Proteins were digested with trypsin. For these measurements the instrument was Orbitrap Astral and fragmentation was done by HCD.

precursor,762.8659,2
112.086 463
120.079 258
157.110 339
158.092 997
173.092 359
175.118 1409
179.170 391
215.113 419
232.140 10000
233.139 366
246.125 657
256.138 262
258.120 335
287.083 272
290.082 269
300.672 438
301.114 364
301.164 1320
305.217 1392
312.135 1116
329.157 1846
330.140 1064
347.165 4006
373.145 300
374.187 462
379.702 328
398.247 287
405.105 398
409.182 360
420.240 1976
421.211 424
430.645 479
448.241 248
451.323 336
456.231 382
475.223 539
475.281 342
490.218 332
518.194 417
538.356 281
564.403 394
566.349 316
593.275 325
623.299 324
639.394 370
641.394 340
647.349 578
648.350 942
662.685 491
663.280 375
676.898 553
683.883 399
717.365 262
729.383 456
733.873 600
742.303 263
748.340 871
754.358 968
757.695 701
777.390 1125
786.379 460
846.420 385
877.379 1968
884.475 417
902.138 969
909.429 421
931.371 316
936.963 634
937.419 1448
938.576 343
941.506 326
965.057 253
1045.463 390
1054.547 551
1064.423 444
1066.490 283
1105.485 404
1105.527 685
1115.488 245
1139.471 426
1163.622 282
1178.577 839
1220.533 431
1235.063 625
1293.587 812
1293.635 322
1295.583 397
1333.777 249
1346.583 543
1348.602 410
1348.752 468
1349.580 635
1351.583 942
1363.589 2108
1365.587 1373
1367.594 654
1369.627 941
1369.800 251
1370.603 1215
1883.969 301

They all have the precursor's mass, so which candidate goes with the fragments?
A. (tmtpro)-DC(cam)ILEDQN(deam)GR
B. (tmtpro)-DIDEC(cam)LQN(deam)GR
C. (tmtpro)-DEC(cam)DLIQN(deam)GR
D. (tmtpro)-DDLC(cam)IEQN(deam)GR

B ((tmtpro)-DIDEC(cam)LQN(deam)GR). Count the b and y ions that match: 8 for A, 13 for B, 9 for C and 11 for D.

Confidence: almost certain
Peak labels: 112.086 [Imm-R-NH3]; 158.092 [y1-NH3]; 175.118 [y1]; 215.113 [y2-NH3]; 232.140 [y2]; 290.082 [internal EC(cam)]; 301.114 [internal QN(deam)G]; 329.157 [y3-H2O]; 330.140 [y3-NH3]; 347.165 [y3]; 405.105 [internal DEC(cam)]; 420.240 [b1]; 475.223 [y4]; 648.350 [b3]; 748.340 [y6]; 754.358 [prec-NH3(2+)]; 777.390 [b4]; 877.379 [y7]; 909.429 [a5]; 937.419 [b5]; 1105.485 [y9]; 1178.577 [b7]; 1293.587 [b8]